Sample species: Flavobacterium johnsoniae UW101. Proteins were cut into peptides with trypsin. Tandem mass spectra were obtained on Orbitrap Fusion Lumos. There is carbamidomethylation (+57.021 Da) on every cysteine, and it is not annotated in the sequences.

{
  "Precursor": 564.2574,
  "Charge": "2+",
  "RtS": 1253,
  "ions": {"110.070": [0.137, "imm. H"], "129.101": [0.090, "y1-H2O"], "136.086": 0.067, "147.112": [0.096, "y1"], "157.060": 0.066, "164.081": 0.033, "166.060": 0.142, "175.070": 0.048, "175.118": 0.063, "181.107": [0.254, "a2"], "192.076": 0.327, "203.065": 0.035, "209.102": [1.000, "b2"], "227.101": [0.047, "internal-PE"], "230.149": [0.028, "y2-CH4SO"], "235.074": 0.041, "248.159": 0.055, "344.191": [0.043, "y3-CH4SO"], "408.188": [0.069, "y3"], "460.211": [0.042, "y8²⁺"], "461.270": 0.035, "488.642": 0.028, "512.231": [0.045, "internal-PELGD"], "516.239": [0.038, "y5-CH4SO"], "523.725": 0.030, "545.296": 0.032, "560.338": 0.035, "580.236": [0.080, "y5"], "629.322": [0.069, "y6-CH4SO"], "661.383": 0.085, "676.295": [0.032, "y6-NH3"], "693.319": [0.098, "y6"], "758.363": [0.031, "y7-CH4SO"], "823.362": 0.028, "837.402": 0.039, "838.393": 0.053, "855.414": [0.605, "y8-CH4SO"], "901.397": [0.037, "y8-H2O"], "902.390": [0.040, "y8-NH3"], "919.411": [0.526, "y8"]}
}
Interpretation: AHPELGDNM[+15.9949]K [99%]
Formula: C46H74N14O17S; Precursor mass error: -6.6 ppm; Matched intensity: 73%; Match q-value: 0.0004; Protein match: Amidophosphoribosyltransferase (Fjoh_1130, A5FKV7); Location: 96-105; Taxon: Flavobacterium johnsoniae; Order not shown by the fragments: A1-H2, P3-E4, G6-D7, N8-M9